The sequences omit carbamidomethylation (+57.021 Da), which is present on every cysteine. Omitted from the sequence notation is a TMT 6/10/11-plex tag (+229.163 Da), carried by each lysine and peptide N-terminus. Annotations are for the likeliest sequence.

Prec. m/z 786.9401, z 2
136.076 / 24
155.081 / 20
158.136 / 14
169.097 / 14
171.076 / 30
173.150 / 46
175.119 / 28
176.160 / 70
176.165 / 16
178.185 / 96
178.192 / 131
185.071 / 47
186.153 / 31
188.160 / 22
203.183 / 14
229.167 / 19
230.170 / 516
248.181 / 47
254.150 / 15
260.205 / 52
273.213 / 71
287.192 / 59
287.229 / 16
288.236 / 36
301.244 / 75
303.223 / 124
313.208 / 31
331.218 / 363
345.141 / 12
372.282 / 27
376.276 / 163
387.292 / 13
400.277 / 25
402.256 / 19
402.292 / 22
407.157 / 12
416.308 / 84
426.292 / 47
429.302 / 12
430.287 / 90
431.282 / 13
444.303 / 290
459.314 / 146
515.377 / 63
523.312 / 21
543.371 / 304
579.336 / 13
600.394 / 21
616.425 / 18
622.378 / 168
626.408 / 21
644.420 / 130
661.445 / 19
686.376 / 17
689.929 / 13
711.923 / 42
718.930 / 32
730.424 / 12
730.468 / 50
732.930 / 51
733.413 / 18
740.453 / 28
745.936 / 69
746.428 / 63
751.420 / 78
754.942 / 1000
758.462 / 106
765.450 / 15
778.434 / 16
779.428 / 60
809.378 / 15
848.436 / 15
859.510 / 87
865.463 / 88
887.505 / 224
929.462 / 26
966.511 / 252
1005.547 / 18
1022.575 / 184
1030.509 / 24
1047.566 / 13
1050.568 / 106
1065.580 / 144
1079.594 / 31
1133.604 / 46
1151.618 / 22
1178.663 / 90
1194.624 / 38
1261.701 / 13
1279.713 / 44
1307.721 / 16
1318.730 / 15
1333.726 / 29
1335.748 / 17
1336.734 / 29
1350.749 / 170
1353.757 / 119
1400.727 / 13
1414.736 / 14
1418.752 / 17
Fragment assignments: 136.08 -> immonium Y | 230.17 -> cleaved tag | 303.22 -> a1 | 331.22 -> b1 | 345.14 -> int(TNE) | 376.28 -> y1 | 407.16 -> int(NEY) | 416.31 -> a2 | 426.29 -> b2-18 | 444.30 -> b2 | 459.31 -> y2-64 | 515.38 -> a3 | 523.31 -> y2 | 543.37 -> b3 | 616.43 -> a4 | 622.38 -> y3-64 | 626.41 -> b4-18 | 644.42 -> b4 | 686.38 -> y3 | 730.47 -> a5 | 740.45 -> b5-18 | 751.42 -> y4-64 | 754.94 -> precursor-64^2 | 758.46 -> b5 | 778.43 -> precursor-17^2 | 859.51 -> a6 | 865.46 -> y5-64 | 887.51 -> b6 | 929.46 -> y5 | 966.51 -> y6-64 | 1022.58 -> a7 | 1030.51 -> y6 | 1050.57 -> b7 | 1065.58 -> y7-64 | 1133.60 -> b8-64 | 1178.66 -> y8-64
Ranking:
#1 TIVTNEYM(ox)K: 0.75
#2 TVITNEYM(ox)K: 0.25
Measured neutral mass: 1571.866 Da

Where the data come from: In terms of species, the sample is from Homo sapiens. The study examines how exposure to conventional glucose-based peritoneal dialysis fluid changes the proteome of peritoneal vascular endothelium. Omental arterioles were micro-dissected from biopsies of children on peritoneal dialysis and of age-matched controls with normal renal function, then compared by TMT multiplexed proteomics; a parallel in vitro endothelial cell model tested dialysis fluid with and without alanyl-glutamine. The digesting enzyme was trypsin. Mass spectrometer Q Exactive, fragmentation HCD.